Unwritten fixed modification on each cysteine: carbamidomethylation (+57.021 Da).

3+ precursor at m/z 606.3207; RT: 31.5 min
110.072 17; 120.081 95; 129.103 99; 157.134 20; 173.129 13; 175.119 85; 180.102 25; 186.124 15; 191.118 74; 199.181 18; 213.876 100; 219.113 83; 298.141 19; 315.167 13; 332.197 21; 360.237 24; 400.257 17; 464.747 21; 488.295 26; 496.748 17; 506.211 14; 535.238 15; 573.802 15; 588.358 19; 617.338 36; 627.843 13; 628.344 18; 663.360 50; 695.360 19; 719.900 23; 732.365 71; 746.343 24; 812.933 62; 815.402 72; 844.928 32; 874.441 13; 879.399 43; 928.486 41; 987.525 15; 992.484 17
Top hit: KGEIAASIATHM[Oxidation]RPYR (confidence 0.90)
Precursor mass error: -0.6 ppm | Share of listed intensity explained: 22% | Species: Homo sapiens | Neutral mass: 1815.940 Da
Fragment ions: 175.12 (y1), 695.36 (y12(2+)), 844.93 (y15(2+)), 186.12 (b2), 315.17 (b3), 663.36 (y12-CH4SO(2+)), 812.93 (y15-CH4SO(2+)), 298.14 (b3-NH3), 110.07 (imm. H)

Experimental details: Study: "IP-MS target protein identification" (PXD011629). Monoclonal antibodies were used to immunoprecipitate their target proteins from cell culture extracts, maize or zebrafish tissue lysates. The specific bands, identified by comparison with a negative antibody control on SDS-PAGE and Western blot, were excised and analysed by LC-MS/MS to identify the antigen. The sample: material: SDS-PAGE gel band of immunoprecipitate; treatment: immunoprecipitation with monoclonal antibody; extract: antibody pull-down, in-gel digest. The digesting enzyme was trypsin. MS/MS fragmentation: HCD.